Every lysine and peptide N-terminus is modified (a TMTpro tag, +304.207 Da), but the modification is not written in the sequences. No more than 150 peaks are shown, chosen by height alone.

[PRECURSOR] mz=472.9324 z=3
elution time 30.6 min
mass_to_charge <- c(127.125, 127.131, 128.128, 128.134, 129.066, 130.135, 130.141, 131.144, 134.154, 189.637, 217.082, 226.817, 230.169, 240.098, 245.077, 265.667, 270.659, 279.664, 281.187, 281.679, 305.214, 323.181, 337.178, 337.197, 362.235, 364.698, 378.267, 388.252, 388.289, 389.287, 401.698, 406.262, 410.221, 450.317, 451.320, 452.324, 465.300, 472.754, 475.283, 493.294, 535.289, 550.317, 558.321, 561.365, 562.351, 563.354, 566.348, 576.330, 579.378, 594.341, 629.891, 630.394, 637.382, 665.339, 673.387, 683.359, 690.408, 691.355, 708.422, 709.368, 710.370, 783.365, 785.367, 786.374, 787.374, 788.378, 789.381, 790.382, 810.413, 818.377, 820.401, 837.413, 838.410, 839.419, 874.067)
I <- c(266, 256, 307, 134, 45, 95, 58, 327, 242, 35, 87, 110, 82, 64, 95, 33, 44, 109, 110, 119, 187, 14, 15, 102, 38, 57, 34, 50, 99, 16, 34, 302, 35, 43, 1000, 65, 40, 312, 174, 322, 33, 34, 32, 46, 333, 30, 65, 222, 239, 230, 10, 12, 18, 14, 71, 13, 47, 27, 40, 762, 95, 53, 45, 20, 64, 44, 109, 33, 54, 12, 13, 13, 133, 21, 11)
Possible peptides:
1. TSTDEQK (confident, 99%)
PTMs: only the fixed ones
Calculated monoisotopic mass: 1415.7753 Da
Share of listed intensity explained: 76%
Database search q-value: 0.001
Marked peaks: tag reporter = 127.125 | tag reporter = 127.131 | tag reporter = 128.128 | tag reporter = 128.134 | tag reporter = 130.135 | tag reporter = 130.141 | tag reporter = 131.144 | tag reporter = 134.154 | internal TD = 217.082 | internal DE = 245.077 | y_2-17^2+ = 281.679 | cleaved tag = 305.214 | a_1 = 378.267 | b_1 = 406.262 | y_1 = 451.320 | y_1 13C = 452.324 | a_2 = 465.300 | b_2-18 = 475.283 | b_2 = 493.294 | y_2-18 = 561.365 | y_2-17 = 562.351 | y_2-17 13C = 563.354 | a_3 = 566.348 | b_3-18 = 576.330 | y_2 = 579.378 | b_3 = 594.341 | y_3-18 = 690.408 | b_4-18 = 691.355 | y_3 = 708.422 | b_4 = 709.368 | b_4 13C = 710.370 | a_5 = 810.413 | b_5-18 = 820.401 | b_5 = 838.410 | b_5 13C = 839.419

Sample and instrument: The sample was digested using trypsin. Measured on Orbitrap Fusion Lumos.